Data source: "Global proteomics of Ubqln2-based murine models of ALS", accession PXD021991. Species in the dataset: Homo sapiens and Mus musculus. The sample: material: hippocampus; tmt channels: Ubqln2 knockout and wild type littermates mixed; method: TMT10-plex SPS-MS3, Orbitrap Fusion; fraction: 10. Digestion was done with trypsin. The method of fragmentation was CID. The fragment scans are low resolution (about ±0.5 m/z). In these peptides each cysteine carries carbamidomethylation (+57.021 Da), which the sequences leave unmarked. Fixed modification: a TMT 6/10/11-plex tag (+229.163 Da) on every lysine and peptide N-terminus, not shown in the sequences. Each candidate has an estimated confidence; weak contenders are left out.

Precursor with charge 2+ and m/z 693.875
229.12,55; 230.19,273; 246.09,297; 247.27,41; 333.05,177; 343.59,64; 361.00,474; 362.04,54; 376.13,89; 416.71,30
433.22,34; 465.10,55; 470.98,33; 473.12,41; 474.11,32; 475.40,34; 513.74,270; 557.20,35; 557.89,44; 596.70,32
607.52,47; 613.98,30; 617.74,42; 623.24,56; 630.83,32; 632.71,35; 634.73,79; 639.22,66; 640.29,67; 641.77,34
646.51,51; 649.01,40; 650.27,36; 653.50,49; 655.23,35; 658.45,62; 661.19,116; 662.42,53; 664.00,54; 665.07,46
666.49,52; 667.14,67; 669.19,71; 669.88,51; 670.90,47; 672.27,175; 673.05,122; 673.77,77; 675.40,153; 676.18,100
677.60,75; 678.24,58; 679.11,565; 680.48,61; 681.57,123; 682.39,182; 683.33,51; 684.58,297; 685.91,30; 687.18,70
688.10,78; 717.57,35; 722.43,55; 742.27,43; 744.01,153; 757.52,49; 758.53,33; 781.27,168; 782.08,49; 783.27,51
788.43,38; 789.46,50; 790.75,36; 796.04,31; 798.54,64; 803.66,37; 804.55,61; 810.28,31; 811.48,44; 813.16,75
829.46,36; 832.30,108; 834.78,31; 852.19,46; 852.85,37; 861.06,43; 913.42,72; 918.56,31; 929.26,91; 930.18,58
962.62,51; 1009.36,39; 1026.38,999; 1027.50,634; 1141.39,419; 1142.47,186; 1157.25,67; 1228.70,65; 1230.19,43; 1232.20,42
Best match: MPPPGGFLDAR
Probability: 95%
Also possible: -
Mods: only the fixed ones; Formula: C60[13C]4H100N15[15N]O16S; Theoretical neutral mass: 1385.7328 Da; Explained intensity: 43%; Cleavages seen: 6 of 10; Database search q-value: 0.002; Source protein: SHC-transforming protein 3 (Shc3, Q61120); Residues: 229-239; Precursor neutral mass: 1385.735 Da; Residues whose order the peaks leave open: P4-G5, G6-F7, L8-D9, A10-R11
Fragment matches: y10 at 1026.38, y10 iso1 at 1027.50, y3 or b1 at 361.00, b9 at 1141.39, y2 at 246.09, prec-H2O 2+ at 684.58, y10 2+ at 513.74, b9 iso1 at 1142.47, a1 at 333.05, y6-NH3 at 661.19, y8 at 832.30, y9 at 929.26, b7 at 913.42, y9 iso1 at 930.18, y6 at 678.24, y4 at 474.11